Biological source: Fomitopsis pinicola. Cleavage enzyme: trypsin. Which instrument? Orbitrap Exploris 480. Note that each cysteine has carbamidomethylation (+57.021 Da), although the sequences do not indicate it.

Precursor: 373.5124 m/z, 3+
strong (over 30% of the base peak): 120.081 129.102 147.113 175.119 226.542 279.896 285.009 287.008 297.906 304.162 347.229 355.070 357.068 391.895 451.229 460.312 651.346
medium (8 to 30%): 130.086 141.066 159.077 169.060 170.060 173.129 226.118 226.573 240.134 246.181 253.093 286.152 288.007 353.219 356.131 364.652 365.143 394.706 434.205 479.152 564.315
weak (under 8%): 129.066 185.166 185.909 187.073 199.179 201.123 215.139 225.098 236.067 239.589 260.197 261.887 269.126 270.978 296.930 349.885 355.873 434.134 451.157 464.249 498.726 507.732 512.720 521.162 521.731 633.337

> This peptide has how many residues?
9 residues long.

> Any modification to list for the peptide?
Nope.

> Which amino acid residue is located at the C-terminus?
Arginine (R)

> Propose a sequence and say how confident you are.
NTDHSLFER
Reliability: confident

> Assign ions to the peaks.
120.081	imm. F
175.119	y1+
226.118	y3++
286.152	y2-H2O+
304.162	y2+
394.706	y6++
434.205	y3-NH3+
451.157	b4-NH3+
451.229	y3+
564.315	y4+
633.337	y5-H2O+
651.346	y5+

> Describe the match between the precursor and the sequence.
Computed m/z 373.5124, giving +0.1 ppm error.

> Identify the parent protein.
Linoleate diol synthase (FOMPIDRAFT_99109, S8FQU7, Fomitopsis schrenkii), residues 345 to 353.